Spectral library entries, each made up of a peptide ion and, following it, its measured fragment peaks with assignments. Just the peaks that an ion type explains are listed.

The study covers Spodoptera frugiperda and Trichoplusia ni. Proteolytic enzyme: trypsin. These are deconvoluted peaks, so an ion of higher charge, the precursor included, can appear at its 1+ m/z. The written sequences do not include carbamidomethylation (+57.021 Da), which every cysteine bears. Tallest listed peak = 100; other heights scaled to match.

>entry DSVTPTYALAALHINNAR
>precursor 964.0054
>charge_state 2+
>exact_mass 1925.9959
110.072 [11] <imm. H>; 136.076 [8] <imm. Y>; 171.113 [6] <int(TP-CO)>; 173.128 [4] <int(VT-CO)>; 175.071 [4] <a2+>; 175.119 [14] <y1+>; 181.097 [8] <int(TP-H2O)>; 199.108 [13] <int(TP)>;
201.123 [15] <int(VT)>; 203.066 [11] <b2+>; 270.145 [7] <int(SVT-H2O)>; 284.124 [42] <b3-H2O+>; 288.155 [5] <int(SVT)>; 302.134 [14] <b3+>; 344.160 [9] <int(PTY-H2O)>; 362.171 [8] <int(PTY)>;
385.171 [9] <b4-H2O+>; 403.182 [17] <b4+>; 433.209 [16] <int(PTYA)>; 474.241 [11] <y4+>; 546.296 [5] <int(PTYAL)>; 587.327 [15] <y5+>; 707.359 [5] <y6-NH3+>; 724.384 [33] <y6+>;
837.468 [23] <y7+>; 908.507 [34] <y8+>; 979.543 [47] <y9+>; 1092.627 [35] <y10+>; 1163.664 [36] <y11+>; 1326.727 [24] <y12+>; 1427.774 [11] <y13+>; 1524.827 [100] <y14+>;
1625.874 [11] <y15+>
Reliability: very high, 99%

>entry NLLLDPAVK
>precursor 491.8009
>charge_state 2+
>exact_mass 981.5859
129.102 [10] <y1-H2O+>; 130.086 [6] <y1-NH3+>; 147.113 [12] <y1+>; 200.139 [100] <a2+>; 211.108 [6] <b2-NH3+>; 228.134 [24] <b2+>; 246.181 [15] <y2+>; 268.166 [20] <int(PAV)>;
284.125 [10] <int(DPA)>; 317.218 [4] <y3+>; 324.191 [3] <b3-NH3+>; 341.218 [10] <b3+>; 383.192 [4] <int(DPAV)>; 397.209 [5] <int(LDPA)>; 414.271 [100] <y4+>; 529.294 [9] <y5+>;
642.382 [17] <y6+>; 755.460 [13] <y7+>
Reliability: very high, 99%